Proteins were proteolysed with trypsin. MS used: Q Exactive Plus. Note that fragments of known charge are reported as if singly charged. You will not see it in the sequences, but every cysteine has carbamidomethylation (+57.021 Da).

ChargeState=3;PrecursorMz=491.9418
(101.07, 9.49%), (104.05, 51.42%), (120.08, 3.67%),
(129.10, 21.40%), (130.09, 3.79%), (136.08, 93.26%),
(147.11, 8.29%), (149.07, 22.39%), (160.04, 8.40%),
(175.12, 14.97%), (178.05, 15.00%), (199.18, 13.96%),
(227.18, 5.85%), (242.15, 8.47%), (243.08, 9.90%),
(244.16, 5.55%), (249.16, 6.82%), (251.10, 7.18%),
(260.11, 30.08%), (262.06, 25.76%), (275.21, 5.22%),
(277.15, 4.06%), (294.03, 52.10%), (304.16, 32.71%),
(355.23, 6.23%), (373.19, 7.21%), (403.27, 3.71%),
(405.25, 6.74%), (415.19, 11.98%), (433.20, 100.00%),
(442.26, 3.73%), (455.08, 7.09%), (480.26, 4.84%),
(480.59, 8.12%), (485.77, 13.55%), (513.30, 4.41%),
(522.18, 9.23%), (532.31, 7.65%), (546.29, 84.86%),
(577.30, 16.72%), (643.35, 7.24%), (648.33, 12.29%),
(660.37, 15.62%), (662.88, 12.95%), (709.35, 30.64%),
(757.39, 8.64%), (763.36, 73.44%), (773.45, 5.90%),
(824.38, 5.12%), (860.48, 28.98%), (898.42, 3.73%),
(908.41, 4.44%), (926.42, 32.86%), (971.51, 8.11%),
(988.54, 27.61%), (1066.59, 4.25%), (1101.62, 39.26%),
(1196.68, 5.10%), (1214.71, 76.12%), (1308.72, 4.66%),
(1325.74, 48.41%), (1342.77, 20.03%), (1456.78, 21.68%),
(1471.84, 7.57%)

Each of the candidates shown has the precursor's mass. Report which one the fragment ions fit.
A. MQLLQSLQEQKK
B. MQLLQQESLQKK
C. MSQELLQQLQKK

A - MQLLQSLQEQKK.

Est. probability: 99%
Annotated peaks:
| m/z | ion |
|---|---|
| 101.07 | Q immonium |
| 104.05 | M immonium |
| 129.10 | y(1)-H2O+ |
| 130.09 | y(1)-NH3+ |
| 147.11 | y(1)+ |
| 243.08 | b(2)-NH3+ |
| 260.11 | b(2)+ |
| 275.21 | y(2)+ |
| 355.23 | QLL internal |
| 373.19 | b(3)+ |
| 403.27 | y(3)+ |
| 485.77 | y(8)-H2O++ |
| 532.31 | y(4)+ |
| 643.35 | y(5)-NH3+ |
| 660.37 | y(5)+ |
| 662.88 | y(11)-H2O++ |
| 773.45 | y(6)+ |
| 860.48 | y(7)+ |
| 971.51 | y(8)-NH3+ |
| 988.54 | y(8)+ |
| 1101.62 | y(9)+ |
| 1214.71 | y(10)+ |
| 1325.74 | y(11)-NH3+ |
| 1342.77 | y(11)+ |